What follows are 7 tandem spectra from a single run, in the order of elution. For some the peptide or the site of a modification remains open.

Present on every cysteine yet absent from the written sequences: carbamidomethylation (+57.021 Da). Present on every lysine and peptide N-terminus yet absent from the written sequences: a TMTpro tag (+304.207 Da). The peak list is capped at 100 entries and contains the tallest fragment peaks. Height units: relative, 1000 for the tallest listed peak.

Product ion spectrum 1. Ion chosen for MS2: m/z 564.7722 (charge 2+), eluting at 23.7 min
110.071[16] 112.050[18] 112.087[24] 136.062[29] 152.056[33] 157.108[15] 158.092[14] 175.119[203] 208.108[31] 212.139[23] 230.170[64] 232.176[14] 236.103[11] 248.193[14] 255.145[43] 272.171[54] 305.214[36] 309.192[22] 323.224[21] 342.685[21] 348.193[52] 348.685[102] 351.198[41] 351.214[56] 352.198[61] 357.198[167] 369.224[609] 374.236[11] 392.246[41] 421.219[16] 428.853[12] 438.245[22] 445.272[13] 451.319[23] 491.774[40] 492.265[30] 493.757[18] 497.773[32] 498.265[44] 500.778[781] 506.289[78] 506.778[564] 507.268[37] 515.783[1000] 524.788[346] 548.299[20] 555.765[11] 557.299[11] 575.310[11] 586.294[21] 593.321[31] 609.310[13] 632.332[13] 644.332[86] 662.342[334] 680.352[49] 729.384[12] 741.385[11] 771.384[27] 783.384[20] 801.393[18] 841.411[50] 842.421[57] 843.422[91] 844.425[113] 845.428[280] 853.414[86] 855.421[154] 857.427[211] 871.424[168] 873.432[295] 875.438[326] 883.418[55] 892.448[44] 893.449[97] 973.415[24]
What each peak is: y1 175.12; y2 272.17; y3 369.22; b1 392.25; b2 506.29; b3 593.32; y1-H2O 157.11; y1-NH3 158.09; y2-NH3 255.15; y3-H2O 351.21; y3-NH3 352.20; y4-H3PO4 438.25; b3-H2O 575.31; b4-H3PO4 662.34; parent-H3PO4++ 515.78; parent-H2O++ 555.77; Imm-R-NH3 112.09; whole tag 305.21
Call: SNSS[+79.9663]PPR
Posterior probability: 0.99
Precursor mass error: +0.1 ppm | Matched intensity: 35% | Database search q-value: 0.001 | Order not fixed by the main ion series: none

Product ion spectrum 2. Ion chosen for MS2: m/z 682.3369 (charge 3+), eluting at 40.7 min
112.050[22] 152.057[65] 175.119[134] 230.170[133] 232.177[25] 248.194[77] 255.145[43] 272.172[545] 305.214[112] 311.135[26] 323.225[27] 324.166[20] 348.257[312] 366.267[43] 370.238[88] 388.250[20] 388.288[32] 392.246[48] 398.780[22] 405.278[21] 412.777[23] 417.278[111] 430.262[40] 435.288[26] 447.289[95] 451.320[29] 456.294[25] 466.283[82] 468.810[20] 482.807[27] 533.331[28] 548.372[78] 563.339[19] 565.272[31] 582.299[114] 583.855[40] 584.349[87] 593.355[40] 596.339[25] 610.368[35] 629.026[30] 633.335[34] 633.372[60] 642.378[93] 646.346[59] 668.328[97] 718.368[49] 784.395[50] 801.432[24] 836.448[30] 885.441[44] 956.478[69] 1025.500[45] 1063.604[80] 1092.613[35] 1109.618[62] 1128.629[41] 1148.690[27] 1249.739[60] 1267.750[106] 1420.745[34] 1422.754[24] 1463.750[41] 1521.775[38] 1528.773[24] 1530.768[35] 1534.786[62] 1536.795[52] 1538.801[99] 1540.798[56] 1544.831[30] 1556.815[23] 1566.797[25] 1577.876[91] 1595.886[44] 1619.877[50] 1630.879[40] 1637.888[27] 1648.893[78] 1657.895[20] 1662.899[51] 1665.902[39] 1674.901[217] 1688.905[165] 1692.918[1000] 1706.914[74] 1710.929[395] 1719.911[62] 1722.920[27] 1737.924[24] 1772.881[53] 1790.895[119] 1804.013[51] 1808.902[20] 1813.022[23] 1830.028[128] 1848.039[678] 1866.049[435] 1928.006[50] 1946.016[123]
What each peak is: y1 175.12; y2 272.17; b1 392.25; b2++ 412.78; y2-NH3 255.15; y6-H3PO4 582.30; y8-H3PO4 784.40; y9-H3PO4 885.44; y10-H3PO4 956.48; b3-H3PO4++ 447.29; b4-H3PO4++ 482.81; b5-H3PO4++ 533.33; b6-H3PO4++ 583.86; b7-H3PO4 1267.75; b12-H3PO4 1772.88; whole tag 305.21
Call: SKS[+79.9663]ATTTPSGS[+79.9663]PR
Posterior probability: 0.80
Runners-up: SKS[+79.9663]ATTTPS[+79.9663]GSPR 0.20

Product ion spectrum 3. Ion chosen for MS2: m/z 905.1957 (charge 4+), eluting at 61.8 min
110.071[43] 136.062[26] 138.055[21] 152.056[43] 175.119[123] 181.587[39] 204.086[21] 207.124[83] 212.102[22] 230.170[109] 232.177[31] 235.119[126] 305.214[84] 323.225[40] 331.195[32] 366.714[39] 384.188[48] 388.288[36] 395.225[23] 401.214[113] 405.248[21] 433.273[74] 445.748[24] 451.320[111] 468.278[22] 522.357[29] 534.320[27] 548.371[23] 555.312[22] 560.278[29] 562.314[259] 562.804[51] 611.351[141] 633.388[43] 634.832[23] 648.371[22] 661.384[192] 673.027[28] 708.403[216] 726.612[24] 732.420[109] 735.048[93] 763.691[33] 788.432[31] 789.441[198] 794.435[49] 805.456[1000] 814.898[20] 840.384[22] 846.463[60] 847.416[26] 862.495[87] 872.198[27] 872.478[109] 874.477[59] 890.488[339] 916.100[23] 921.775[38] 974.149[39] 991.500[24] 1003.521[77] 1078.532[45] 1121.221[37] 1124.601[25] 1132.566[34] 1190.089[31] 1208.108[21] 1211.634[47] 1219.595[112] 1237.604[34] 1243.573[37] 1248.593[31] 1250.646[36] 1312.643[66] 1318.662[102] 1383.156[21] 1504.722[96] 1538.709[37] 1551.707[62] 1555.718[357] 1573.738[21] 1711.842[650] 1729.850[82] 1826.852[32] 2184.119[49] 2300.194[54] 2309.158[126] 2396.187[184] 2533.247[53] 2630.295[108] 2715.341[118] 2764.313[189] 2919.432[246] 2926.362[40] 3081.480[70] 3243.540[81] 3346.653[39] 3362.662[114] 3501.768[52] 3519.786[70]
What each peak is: y1 175.12; y3 401.21; y5 611.35; y6 708.40; y7 805.46; b1 433.27; b2 562.31; b3 661.38; b4 732.42; b5 789.44; b6 890.49; b8 1124.60; b8++ 562.80; b9 1211.63; b10++ 634.83; y3-NH3 384.19; y7-NH3 788.43; y8-H3PO4 874.48; y9-H3PO4 1003.52; y10-H3PO4 1132.57; y11-H3PO4 1219.60; y12-H3PO4 1318.66; y14-H3PO4 1504.72; y19-H3PO4 2309.16; y20-H3PO4 2396.19; y21-H3PO4 2533.25; y22-H3PO4 2630.30; b6-H2O 872.48; b10-H2O 1250.65; b16-H2O 2184.12; b21-H3PO4 2715.34; a2 534.32; a3 633.39; a6 862.50; PH-CO internal 207.12; PH internal 235.12; PPPL internal 405.25; Imm-H 110.07; whole tag 305.21
Call: QEVAGTPHSGAEKDADVSEES[+79.9663]PPPLPER
Posterior probability: 0.99
Precursor mass error: -0.2 ppm | Matched intensity: 56% | Order not fixed by the main ion series: P7-H8, A11-S21, P24-L25, P26-E27

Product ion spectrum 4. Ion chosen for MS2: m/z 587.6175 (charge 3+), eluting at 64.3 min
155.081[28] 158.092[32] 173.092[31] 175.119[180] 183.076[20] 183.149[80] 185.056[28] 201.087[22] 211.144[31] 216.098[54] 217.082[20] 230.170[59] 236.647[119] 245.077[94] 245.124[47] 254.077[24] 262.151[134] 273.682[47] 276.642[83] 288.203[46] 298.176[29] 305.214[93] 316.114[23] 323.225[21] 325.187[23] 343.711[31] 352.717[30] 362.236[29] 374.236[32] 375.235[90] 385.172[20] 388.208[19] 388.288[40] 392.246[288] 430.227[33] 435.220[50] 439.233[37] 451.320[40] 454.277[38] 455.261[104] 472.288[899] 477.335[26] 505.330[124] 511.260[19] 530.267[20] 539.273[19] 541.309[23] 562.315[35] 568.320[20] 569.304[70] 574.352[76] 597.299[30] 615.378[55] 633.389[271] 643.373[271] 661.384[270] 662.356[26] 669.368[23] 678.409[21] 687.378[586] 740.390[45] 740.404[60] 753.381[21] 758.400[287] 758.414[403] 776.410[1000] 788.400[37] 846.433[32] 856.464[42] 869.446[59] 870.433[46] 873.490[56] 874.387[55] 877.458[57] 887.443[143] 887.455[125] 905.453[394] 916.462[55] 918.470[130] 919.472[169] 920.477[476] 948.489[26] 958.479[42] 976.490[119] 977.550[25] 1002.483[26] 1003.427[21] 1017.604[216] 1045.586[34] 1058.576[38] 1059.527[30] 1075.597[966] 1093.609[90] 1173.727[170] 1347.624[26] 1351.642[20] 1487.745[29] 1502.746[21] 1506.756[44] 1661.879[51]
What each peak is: y1 175.12; y2 262.15; y3 375.24; y4 472.29; y4++ 236.65; y6 687.38; y7 758.41; y8 887.46; y9 1002.48; b1 392.25; b2 505.33; b5 874.39; b6 1003.43; y1-NH3 158.09; y2-NH3 245.12; y4-H2O 454.28; y4-NH3 455.26; y5-H2O 568.32; y5-NH3 569.30; y6-H2O 669.37; y7-H2O 740.40; y8-H2O 869.45; y8-NH3 870.43; b3-H3PO4 574.35; b4-H3PO4 661.38; b5-H3PO4 776.41; b6-H3PO4 905.45; b7-H3PO4 976.49; a2 477.34; AT-H2O internal 155.08; AT internal 173.09; EA-H2O internal 183.08; PI-CO internal 183.15; EA internal 201.09; PI internal 211.14; TN internal 216.10; DE-CO internal 217.08; DE internal 245.08; PIS internal 298.18; DEA internal 316.11; NPI internal 325.19; whole tag 305.21
Call: SLS[+79.9663]SDEATNPISR
Posterior probability: 0.75
Runners-up: SLSS[+79.9663]DEATNPISR 0.20

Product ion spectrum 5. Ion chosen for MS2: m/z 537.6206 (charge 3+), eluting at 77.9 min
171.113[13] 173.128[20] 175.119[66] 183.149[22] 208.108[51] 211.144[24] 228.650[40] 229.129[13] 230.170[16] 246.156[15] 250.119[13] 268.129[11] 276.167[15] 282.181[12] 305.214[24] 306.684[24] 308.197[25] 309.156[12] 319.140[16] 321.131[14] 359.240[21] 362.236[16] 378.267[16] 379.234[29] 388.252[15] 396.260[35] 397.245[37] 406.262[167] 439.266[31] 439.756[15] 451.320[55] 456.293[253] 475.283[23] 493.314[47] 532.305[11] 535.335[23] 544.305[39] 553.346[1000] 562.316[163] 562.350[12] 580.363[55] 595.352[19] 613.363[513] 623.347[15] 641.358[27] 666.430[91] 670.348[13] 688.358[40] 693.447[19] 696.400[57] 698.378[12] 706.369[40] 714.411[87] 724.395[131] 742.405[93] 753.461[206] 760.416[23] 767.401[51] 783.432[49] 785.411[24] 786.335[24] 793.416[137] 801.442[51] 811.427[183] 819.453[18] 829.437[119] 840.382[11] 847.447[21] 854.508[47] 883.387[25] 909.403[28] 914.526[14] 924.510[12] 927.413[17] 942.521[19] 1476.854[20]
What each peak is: y1 175.12; y2 246.16; y3 359.24; y4 456.29; y4++ 228.65; y5 553.35; y6 666.43; y7 753.46; y8 854.51; b1 406.26; y2-NH3 229.13; y4-NH3 439.27; b2-H2O 475.28; b3-H3PO4 562.32; b5-H3PO4 760.42; b5-H2O 840.38; b6-H3PO4 847.45; b6-H2O 927.41; a1 378.27; LP-CO internal 183.15; LP internal 211.14; PLA internal 282.18; LPP internal 308.20; PPLA internal 379.23; whole tag 305.21
Call: TSS[+79.9663]PTSLPPLAR
Posterior probability: 0.80
Runners-up: TS[+79.9663]SPTSLPPLAR 0.20

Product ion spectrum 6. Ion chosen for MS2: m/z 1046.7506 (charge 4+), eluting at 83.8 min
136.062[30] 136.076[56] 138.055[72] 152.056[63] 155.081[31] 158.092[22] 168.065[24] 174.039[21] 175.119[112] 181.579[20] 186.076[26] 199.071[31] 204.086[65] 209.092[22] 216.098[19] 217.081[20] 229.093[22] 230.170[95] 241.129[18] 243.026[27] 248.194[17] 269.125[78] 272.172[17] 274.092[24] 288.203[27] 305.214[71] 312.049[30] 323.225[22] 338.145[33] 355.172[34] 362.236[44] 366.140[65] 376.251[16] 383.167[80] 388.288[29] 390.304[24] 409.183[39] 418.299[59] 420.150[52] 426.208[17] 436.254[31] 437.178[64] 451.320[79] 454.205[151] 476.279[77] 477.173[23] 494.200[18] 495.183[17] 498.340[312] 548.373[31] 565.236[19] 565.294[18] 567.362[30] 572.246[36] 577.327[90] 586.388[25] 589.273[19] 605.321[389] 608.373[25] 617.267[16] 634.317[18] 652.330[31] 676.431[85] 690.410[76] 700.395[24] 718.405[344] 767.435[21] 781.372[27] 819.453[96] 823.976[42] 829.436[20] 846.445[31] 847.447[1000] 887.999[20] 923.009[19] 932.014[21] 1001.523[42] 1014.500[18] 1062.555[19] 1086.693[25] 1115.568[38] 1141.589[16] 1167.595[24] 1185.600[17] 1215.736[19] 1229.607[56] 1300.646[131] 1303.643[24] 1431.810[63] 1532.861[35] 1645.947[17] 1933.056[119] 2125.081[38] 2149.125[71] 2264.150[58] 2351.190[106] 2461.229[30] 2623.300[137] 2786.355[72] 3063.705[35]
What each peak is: y1 175.12; y2 288.20; y4 498.34; b1 362.24; b2 476.28; b3 605.32; b4 718.41; b5 847.45; b7 1001.52; b8 1115.57; b9 1229.61; b10 1300.65; y1-NH3 158.09; y5-H3PO4 567.36; y7-H3PO4 1086.69; y8-H3PO4 1215.74; y8-H3PO4++ 608.37; y10-H3PO4 1431.81; y11-H3PO4 1532.86; y12-H3PO4 1645.95; y13-H3PO4++ 888.00; y15-H3PO4 1933.06; y17-H3PO4 2149.13; y18-H3PO4 2264.15; y19-H3PO4 2351.19; y22-H3PO4 2623.30; y23-H3PO4 2786.36; b4-H2O 700.40; b5-H2O 829.44; a3 577.33; a4 690.41; a5 819.45; PG internal 155.08; DT-H2O internal 199.07; SQ internal 216.10; DT internal 217.08; NN internal 229.09; PGN internal 269.13; PGNN internal 383.17; PGNNA internal 454.21; PGNNAY internal 617.27; Imm-Y 136.08; whole tag 305.21
Call: GNEIEPGNNAYGSQSDTDASELTSEESKS[+79.9663]PLIR
Posterior probability: 0.95
Precursor mass error: +0.1 ppm | Matched intensity: 70% | Order not fixed by the main ion series: P6-G7, Y11-S29, P30-L31

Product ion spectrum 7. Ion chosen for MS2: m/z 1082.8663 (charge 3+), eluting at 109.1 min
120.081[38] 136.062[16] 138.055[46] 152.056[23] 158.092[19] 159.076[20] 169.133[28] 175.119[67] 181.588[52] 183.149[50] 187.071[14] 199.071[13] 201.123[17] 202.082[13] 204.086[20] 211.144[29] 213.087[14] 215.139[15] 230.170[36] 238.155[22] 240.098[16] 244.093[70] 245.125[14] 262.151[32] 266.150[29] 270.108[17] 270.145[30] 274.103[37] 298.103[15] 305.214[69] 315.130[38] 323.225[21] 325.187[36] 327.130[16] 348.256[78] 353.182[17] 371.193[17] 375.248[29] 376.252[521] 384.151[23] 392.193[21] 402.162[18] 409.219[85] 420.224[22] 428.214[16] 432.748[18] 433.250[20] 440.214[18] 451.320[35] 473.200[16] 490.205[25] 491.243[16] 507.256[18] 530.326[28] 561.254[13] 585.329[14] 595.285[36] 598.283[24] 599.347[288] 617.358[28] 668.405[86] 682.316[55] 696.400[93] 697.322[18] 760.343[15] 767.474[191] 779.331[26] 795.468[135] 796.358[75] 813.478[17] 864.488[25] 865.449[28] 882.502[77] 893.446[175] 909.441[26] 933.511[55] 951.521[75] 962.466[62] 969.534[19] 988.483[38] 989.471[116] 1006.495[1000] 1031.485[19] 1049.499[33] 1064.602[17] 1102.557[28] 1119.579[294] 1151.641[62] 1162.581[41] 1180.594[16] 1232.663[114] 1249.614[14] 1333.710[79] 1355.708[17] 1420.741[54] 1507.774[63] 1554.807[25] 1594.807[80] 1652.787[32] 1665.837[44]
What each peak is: y1 175.12; y2 262.15; y3 409.22; y5 595.29; y6 682.32; y7 796.36; y8 909.44; y9 1006.50; y10 1119.58; y11 1232.66; y12 1333.71; y13 1420.74; y14 1507.77; y15 1594.81; y16 1665.84; b1 376.25; b3 530.33; b4 697.32; b6 893.45; b9 1180.59; b14 1652.79; y1-NH3 158.09; y2-NH3 245.13; y3-NH3 392.19; y7-NH3 779.33; y9-H2O 988.48; y9-NH3 989.47; y10-NH3 1102.56; b4-H3PO4 599.35; b5-H3PO4 696.40; b6-H3PO4 795.47; b7-H3PO4 882.50; b7-H2O 962.47; b8-H3PO4 969.53; b8-H2O 1049.50; b9-H2O 1162.58; b10-H2O 1249.61; b12-H3PO4 1355.71; b14-H3PO4 1554.81; a1 348.26; a6 865.45; SA internal 159.08; LP-CO internal 183.15; AD internal 187.07; SL internal 201.12; NS internal 202.08; LP internal 211.14; TL internal 215.14; DQ internal 244.09; SAD internal 274.10; ADQ internal 315.13; PLN internal 325.19; PVSS internal 371.19; SADQ internal 402.16; PLNSGE internal 598.28; Imm-F 120.08; whole tag 305.21
Call: APGS[+79.9663]PVSSLSADQASSSTLLPLNSGEFSR
Posterior probability: 0.99
Precursor mass error: -0.2 ppm | Matched intensity: 78% | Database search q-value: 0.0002 | Order not fixed by the main ion series: P2-G3, P5-V6, S7-L9, S10-Q13, G25-E26

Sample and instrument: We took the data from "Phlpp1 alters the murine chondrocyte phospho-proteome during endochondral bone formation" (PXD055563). Taxon: Mus musculus. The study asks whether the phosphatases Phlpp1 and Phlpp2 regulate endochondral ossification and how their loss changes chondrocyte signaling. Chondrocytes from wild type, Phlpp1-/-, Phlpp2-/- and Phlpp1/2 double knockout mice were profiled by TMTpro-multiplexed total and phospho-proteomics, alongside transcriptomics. Sample conditions: material: chondrocytes; extract: phosphopeptide enriched (Fe-NTA); fraction: 09. The digest was prepared with trypsin. The spectra were recorded on Orbitrap Fusion Lumos.